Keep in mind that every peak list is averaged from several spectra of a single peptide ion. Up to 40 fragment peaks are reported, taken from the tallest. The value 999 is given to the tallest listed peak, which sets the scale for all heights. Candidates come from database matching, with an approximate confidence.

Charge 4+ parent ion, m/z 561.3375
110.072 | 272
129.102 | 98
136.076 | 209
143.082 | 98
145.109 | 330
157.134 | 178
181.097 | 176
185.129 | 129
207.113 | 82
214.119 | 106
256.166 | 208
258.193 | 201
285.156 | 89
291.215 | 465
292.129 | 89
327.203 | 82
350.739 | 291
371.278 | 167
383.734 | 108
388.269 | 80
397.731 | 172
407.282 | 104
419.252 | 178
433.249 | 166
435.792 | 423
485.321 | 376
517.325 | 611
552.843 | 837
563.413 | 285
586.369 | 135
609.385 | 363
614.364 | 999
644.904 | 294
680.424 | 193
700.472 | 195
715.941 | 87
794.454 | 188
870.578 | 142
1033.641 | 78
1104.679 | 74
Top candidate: [iTRAQ4plex]-IINEPTAAAIAYGLHK[iTRAQ4plex]K[iTRAQ4plex]
Reliability: 0.99
Mods: an iTRAQ 4-plex tag on the N-terminus, an iTRAQ 4-plex tag on K16 and an iTRAQ 4-plex tag on K17 | Theoretical neutral mass: 2241.3211 Da | Explained intensity: 88% | Bond coverage: 15 of 16 | Order not shown by the fragments: P5-T6
Identified fragments: 110.072 -> Imm-H | 136.076 -> Imm-Y | 143.082 -> internal AA | 145.109 -> intact tag | 157.134 -> internal AI-CO | 185.129 -> internal AI | 214.119 -> internal AAA | 256.166 -> internal AAI | 258.193 -> b1 | 291.215 -> y1 | 292.129 -> internal AYG | 327.203 -> internal AAAI | 350.739 -> y3^2 | 371.278 -> b2 | 407.282 -> y4^2 | 435.792 -> y5^2 | 485.321 -> b3 | 517.325 -> y6^2 | 552.843 -> y7^2 | 563.413 -> y2 | 586.369 -> a4 | 609.385 -> y8^2 | 614.364 -> b4 | 644.904 -> y9^2 | 680.424 -> y10^2 | 700.472 -> y3 | 715.941 -> y11^2 | 794.454 -> b6-H2O | 870.578 -> y5 | 1033.641 -> y6 | 1104.679 -> y7

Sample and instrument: The biological material was derived from Plasmodium falciparum. Fragmentation by HCD.